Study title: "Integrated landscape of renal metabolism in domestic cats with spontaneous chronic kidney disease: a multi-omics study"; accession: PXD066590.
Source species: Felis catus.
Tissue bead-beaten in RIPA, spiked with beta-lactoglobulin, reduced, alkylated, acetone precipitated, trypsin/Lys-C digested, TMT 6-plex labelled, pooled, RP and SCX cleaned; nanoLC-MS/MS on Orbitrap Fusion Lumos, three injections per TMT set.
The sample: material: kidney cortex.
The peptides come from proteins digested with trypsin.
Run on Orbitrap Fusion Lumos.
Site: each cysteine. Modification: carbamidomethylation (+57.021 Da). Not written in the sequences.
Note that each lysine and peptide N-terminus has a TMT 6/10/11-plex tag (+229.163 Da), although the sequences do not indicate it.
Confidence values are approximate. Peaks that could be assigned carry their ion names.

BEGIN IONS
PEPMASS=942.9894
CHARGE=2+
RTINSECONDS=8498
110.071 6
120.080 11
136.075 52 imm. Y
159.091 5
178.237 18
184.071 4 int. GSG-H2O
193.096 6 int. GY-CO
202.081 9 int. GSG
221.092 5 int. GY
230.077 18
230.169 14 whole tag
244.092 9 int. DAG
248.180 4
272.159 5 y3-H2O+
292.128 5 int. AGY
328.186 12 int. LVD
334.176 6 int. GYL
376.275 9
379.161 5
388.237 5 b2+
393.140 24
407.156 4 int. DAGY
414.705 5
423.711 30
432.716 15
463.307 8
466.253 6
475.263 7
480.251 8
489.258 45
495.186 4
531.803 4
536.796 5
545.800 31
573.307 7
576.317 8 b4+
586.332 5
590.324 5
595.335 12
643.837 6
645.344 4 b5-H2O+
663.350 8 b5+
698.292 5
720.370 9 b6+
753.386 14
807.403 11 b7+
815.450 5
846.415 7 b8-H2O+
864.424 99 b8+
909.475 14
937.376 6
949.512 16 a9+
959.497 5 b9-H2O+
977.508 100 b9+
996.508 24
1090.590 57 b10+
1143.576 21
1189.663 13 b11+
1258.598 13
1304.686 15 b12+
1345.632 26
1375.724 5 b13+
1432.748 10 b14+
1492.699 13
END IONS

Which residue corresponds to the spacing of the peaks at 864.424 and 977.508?
The residue mass of leucine or isoleucine (L/I) is 113.084, which matches the gap of 113.084.

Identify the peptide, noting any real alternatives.
SASTSGSGILVDAGYLAS (high, 99%)

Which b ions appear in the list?
b2, b4, b5, b6, b7, b8, b9, b10, b11, b12, b13 and b14.

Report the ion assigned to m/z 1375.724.
The ion at m/z 1375.724 is b13+, corresponding to the first 13 residues (SASTSGSGILVDA), charge 1+.

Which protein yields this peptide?
Carbonyl reductase [NADPH] 2-like (A0ABI7Y459), residues 297 to 314.

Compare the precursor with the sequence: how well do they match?
Compared with the calculated m/z (942.9912), the error amounts to -2.0 ppm.